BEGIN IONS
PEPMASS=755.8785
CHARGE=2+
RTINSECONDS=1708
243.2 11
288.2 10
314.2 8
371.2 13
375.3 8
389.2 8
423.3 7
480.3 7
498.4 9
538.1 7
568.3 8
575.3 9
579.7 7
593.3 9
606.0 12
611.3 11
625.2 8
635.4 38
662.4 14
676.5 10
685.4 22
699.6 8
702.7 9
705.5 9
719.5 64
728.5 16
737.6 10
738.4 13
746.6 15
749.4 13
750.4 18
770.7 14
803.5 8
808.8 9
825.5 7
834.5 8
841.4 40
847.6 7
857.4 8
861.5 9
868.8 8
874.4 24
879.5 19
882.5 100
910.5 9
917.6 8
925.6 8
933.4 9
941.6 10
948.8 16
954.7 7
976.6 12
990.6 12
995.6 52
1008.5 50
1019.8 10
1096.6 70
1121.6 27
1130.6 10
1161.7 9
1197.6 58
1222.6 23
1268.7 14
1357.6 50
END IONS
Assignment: GANATTLYGSAEISR (very strong, 99%)
Modifications: none
Monoisotopic mass: 1509.7423 Da
Matched intensity: 39%
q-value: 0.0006
Observed mass: 1509.742 Da
Order taken from the database: G1-N3, A11-E12, I13-R15
Peak assignments: 243.2 -> b3; 314.2 -> b4; 375.3 -> y3; 498.4 -> b6-H2O or y9++; 575.3 -> y5; 611.3 -> b7-H2O; 662.4 -> y6; 719.5 -> y7; 882.5 -> y8; 990.6 -> b11-NH3; 995.6 -> y9; 1096.6 -> y10; 1197.6 -> y11; 1268.7 -> y12

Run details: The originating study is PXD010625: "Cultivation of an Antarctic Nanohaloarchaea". The sample: run type: fraction series; organism: Candidatus Nanohaloarchaeum antarcticus with Halorubrum lacusprofundi (enrichment co-culture); material: cells (whole cell protein extract); extract: SDS-PAGE gel slice, in-gel trypsin digest; fraction: gel slice 52-95 kDa. The protease used was trypsin. These spectra were measured on Orbitrap Fusion Lumos. Low-resolution MS/MS; allow 0.5 m/z on fragment masses.